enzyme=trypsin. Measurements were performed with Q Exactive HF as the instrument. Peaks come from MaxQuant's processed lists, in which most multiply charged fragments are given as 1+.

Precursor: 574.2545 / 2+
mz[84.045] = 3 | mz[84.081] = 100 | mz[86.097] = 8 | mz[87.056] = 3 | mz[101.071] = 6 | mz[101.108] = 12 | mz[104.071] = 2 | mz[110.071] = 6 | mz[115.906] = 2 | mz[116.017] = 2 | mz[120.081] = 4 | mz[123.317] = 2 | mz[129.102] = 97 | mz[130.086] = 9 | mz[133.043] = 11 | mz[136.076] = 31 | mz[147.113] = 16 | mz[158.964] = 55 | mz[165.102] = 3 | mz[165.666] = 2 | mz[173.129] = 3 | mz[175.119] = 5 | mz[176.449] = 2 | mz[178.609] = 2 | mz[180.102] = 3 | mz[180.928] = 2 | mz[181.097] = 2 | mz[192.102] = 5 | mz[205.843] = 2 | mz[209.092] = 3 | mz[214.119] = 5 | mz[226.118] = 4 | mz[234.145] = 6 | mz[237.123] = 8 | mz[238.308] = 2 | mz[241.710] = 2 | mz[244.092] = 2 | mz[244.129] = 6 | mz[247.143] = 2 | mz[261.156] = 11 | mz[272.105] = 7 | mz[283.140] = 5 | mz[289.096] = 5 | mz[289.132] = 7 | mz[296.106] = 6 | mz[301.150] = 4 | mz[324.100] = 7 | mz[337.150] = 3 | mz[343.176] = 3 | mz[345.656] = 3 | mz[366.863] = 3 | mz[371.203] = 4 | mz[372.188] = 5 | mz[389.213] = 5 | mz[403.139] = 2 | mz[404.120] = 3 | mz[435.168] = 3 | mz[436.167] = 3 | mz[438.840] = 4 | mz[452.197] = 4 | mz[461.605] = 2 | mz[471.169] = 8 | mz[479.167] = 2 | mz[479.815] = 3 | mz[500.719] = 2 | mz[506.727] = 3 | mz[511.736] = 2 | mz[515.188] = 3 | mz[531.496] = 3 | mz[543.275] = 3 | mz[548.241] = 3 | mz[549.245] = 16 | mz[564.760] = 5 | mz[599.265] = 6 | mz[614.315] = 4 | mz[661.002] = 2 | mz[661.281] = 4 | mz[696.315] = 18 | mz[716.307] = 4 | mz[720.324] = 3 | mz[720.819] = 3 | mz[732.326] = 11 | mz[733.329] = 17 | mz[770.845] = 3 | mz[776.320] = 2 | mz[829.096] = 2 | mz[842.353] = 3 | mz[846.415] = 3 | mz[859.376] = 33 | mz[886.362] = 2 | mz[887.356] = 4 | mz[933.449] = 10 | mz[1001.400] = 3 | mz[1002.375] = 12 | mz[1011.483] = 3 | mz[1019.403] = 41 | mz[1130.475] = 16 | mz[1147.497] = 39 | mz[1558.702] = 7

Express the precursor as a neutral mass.
M = (m/z − 1.00728) × 2 = 1146.494 Da.

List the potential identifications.
KDGYEFM[+15.9949]NK (prob. 90%)

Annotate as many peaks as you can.
84.045	Imm-E-18
84.081	Imm-K-17
87.056	Imm-N
101.108	a1
120.081	Imm-F
129.102	y1-18
130.086	y1-17
136.076	Imm-Y
147.113	y1
226.118	b2-18
244.129	b2
261.156	y2
283.140	b3-18
301.150	b3
887.356	b7
1001.400	b8
1002.375	y8-17
1019.403	y8
1147.497	p

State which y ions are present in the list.
y1, y2 and y8.

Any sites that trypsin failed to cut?
n = 1; after K1.

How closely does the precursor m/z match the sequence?
From the calculated m/z, 574.2581, an error of -6.2 ppm follows.

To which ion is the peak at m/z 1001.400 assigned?
m/z: 1001.400 | Ion: b8 | Description: the first 8 residues (KDGYEFMN), charge 1+